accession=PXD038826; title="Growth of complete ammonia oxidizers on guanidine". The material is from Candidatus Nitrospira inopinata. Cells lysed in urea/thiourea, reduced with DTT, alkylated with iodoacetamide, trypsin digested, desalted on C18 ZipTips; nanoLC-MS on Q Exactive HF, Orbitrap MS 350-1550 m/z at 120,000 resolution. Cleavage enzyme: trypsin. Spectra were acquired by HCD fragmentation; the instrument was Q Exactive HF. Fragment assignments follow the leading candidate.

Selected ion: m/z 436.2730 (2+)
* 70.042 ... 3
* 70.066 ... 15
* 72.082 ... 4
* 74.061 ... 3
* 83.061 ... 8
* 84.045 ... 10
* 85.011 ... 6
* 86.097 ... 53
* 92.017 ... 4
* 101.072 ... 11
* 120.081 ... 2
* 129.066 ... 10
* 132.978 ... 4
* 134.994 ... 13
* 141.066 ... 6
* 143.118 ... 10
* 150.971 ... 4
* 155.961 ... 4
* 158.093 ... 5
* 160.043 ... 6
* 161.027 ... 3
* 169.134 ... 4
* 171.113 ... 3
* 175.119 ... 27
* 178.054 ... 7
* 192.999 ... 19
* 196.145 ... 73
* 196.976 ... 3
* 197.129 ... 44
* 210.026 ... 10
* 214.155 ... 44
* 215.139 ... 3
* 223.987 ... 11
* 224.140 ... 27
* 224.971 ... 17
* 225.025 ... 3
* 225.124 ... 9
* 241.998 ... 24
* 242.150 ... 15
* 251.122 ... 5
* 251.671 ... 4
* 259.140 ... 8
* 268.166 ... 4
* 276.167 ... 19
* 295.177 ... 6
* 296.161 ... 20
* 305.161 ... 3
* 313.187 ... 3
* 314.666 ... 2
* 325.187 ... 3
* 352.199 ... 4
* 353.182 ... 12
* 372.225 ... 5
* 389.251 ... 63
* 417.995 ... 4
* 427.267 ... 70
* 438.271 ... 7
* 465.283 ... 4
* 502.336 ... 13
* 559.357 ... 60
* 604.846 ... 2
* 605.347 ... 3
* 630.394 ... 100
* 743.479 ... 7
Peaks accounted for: 630.39 (y6+), 427.27 (precursor-H2O++), 389.25 (y3+), 559.36 (y5+), 86.10 (imm(L/I)), 197.13 (internal LT-H2O), 214.16 (a2+), 224.14 (b2-H2O+), 175.12 (y1+), 296.16 (b3-NH3+), 276.17 (y2+), 242.15 (b2+), 502.34 (y4+), 353.18 (b4-NH3+), 101.07 (a1+), 129.07 (internal AG), 143.12 (internal GI-CO), 84.05 (imm(Q-NH3)), 225.12 (b2-NH3+), 259.14 (y2-NH3+), 743.48 (y7+), 295.18 (b3-H2O+), 158.09 (y1-NH3+), 372.23 (y3-NH3+), 465.28 (b5-H2O+), 352.20 (b4-H2O+), 251.67 (y4++), 313.19 (b3+), 215.14 (internal LT), 171.11 (internal GI), 74.06 (imm(T))
Plausible peptides:
* QLAGILTR (99%)
PTMs: none | Formula: C38H70N12O11 | Precursor mass error: +3.1 ppm | Matched intensity: 70% | Cleavages seen: 7 of 7 | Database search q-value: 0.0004 | Protein's organism: Candidatus Nitrospira | Observed mass: 870.531 Da